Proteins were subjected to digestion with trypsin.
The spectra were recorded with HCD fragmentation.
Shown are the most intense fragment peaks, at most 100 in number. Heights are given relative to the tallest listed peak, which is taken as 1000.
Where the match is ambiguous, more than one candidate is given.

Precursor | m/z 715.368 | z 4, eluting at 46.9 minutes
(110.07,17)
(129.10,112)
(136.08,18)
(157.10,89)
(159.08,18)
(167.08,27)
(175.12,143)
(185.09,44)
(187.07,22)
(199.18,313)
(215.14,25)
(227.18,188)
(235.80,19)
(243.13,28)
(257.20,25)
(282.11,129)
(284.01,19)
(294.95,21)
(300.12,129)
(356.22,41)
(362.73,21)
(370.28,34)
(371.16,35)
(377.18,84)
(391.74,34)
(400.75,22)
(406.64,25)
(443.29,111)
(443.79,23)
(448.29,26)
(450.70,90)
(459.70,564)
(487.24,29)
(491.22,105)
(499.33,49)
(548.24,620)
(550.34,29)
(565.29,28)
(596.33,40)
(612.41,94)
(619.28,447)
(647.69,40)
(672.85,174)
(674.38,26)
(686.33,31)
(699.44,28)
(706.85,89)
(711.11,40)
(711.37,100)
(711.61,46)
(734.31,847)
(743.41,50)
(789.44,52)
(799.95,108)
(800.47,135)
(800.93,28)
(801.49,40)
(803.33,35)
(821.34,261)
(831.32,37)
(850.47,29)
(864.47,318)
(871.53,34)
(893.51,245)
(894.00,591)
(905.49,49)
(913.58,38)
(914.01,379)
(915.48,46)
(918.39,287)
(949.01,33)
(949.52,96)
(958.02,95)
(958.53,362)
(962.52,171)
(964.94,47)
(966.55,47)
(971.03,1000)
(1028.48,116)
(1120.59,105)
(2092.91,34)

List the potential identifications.
KKIEISTIASNYHLEVNPSDAGNSDR, near certain

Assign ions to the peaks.
Imm-H (110.07) | b2 2+ (129.10) | Imm-Y (136.08) | int(PS-CO) (157.10) | int(AS) (159.08) | int(PS-H2O) (167.08) | y1 (175.12) | int(PS) (185.09) | int(DA) (187.07) | int(TI) (215.14) | int(IE) (243.13) | b2 (257.20) | int(PSD-H2O) (282.11) | int(PSD) (300.12) | int(IEI) (356.22) | b3 (370.28) | int(PSDA) (371.16) | y3 (377.18) | b7-H2O 2+ (391.74) | b7 2+ (400.75) | b8-H2O 2+ (448.29) | y9-H2O 2+ (450.70) | y9 2+ (459.70) | y4 (491.22) | b4 (499.33) | y5 (548.24) | b5 (612.41) | y6 (619.28) | b17 3+ (647.69) | b6 (699.44) | precursor-NH3 4+ (711.11) | precursor-NH3 4+ isotope (711.37) | y7 (734.31) | b13 2+ (743.41) | b14 2+ (799.95) | y8-H2O (803.33) | y8 (821.34) | b15 2+ (864.47) | b16-NH3 2+ (905.49) | b8 (913.58) | b16 2+ (914.01) | y9 (918.39) | b17-NH3 2+ (962.52) | b17 2+ (971.03) | b20 2+ (1120.59)

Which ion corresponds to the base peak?
The peak at m/z 971.03 is the ion b17 2+, which here means the first 17 residues (KKIEISTIASNYHLEVN), charge 2+.